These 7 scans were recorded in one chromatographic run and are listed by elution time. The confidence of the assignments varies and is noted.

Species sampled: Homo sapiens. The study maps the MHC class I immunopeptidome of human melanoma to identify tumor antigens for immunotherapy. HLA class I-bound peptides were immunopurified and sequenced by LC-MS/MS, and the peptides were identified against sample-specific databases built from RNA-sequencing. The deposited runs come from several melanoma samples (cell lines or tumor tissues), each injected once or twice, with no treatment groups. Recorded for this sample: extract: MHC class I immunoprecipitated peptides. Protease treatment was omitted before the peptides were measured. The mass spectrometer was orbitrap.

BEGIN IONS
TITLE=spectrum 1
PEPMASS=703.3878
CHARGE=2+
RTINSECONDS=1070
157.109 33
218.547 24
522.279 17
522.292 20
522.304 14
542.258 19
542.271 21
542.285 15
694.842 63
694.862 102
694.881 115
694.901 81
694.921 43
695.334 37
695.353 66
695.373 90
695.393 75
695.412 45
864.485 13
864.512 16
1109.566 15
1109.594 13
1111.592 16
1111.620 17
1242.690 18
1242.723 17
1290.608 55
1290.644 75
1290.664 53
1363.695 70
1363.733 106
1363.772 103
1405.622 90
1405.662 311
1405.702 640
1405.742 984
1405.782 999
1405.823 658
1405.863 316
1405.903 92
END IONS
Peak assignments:
864.51  y6+
542.27  b4+
1111.62  b8+
694.88  precursor-NH3++
Putative peptide: RQQEERKRLY [possible, 60%] / another sequence or form [possible, 40%]

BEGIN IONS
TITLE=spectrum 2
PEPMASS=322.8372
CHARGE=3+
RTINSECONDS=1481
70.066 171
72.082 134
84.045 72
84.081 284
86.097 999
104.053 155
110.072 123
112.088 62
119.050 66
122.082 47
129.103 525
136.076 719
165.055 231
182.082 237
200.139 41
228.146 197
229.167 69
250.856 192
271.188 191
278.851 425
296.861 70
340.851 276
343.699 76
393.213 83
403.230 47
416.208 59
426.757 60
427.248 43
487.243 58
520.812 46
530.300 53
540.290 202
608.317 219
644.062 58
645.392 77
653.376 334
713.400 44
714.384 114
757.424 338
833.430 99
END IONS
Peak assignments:
182.08  y1+
608.32  y6+
228.15  b2+
416.21  b4+
487.24  b5+
714.38  b7+
393.21  b8++
104.05  M immonium
112.09  R-NH3 immonium
136.08  Y immonium
Putative peptide: RAMGARAAY [confident, 99%]
Intensity explained: 26%

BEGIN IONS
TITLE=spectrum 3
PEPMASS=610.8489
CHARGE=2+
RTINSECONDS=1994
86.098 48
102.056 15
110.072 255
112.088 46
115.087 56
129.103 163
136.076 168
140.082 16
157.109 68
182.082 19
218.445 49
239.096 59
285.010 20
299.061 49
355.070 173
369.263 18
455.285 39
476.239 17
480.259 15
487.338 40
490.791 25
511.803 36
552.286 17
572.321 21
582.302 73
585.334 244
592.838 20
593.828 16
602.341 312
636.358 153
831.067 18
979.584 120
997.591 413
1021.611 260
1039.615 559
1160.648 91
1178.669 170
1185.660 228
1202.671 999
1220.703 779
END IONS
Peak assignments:
182.08  y1+
480.26  y4+
636.36  y5+
585.33  b5+
1039.62  b9+
1021.61  b9-H2O+
511.80  b9-NH3++
602.34  precursor-NH3++
455.29  internal RAAR
86.10  L/I immonium
112.09  R-NH3 immonium
136.08  Y immonium
Putative peptide: RLISDRAARY [probable, 90%]
Intensity explained: 32%

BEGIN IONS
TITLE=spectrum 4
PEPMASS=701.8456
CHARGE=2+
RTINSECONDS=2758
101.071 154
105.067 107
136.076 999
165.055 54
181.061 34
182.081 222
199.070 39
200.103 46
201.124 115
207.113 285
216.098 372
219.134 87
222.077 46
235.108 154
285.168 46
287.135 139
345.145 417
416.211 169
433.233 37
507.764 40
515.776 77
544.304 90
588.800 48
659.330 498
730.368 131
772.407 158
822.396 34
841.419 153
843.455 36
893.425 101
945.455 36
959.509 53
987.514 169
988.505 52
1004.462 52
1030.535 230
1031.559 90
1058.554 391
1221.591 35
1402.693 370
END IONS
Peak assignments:
182.08  y1+
345.15  y2+
285.17  b2+
416.21  b3+
544.30  b4+
659.33  b5+
772.41  b6+
987.51  b8+
1058.55  b9+
1221.59  b10+
841.42  b7-H2O+
959.51  a8+
200.10  internal QA
201.12  internal IS
207.11  internal AY-CO
216.10  internal SQ
235.11  internal AY
287.14  internal SQA
101.07  Q immonium
136.08  Y immonium
Putative peptide: RQMKDISQAYY [confident, 99%]
Intensity explained: 73%

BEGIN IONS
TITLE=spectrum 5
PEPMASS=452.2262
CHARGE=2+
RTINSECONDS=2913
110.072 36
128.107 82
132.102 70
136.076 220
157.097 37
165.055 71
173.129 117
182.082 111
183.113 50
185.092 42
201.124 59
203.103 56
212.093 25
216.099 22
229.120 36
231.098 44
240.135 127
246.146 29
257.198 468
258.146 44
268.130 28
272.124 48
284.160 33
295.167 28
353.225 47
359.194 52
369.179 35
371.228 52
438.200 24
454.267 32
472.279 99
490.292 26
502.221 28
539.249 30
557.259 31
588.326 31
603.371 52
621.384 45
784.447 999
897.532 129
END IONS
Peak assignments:
132.10  y1+
246.15  y2+
157.10  b2+
272.12  b3+
369.18  b4+
557.26  b6+
229.12  y2-NH3+
438.20  b5-H2O+
539.25  b6-H2O+
Putative peptide: VGDPSTTNL [probable, 90%]
Intensity explained: 9%

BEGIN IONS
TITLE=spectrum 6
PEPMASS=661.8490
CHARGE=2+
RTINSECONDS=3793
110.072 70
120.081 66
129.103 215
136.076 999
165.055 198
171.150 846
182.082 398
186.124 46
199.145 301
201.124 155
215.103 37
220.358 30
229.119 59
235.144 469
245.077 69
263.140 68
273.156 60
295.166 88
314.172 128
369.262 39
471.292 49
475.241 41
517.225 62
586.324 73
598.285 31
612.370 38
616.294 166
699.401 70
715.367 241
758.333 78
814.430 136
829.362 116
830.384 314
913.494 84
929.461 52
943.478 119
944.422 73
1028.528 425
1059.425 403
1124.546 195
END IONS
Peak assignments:
182.08  y1+
295.17  y2+
1124.55  y10+
199.15  b2+
314.17  b3+
715.37  b7+
814.43  b8+
913.49  b9+
1028.53  b10+
171.15  a2+
186.12  internal GK
201.12  internal DI-CO
215.10  internal VD
229.12  internal DI
245.08  internal DE
273.16  internal SGK
136.08  Y immonium
Putative peptide: VVDESGKVVDIY [confident, 99%]
Intensity explained: 60%

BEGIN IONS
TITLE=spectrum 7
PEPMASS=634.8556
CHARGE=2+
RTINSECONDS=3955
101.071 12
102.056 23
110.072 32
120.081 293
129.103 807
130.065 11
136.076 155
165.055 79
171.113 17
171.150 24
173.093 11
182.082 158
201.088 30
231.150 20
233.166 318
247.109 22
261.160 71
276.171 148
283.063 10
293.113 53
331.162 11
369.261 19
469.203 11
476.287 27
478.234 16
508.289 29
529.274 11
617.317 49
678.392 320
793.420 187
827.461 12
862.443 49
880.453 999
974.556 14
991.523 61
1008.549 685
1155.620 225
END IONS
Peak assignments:
182.08  y1+
508.29  y4+
678.39  y6+
793.42  y7+
880.45  y8+
1008.55  y9+
1155.62  y10+
261.16  b2+
476.29  b4+
862.44  y8-H2O+
991.52  y9-NH3+
233.17  a2+
171.11  internal GL
276.17  internal FK
331.16  internal KSD
120.08  F immonium
136.08  Y immonium
Putative peptide: IFKSDGLRGLY [confident, 99%]
Intensity explained: 75%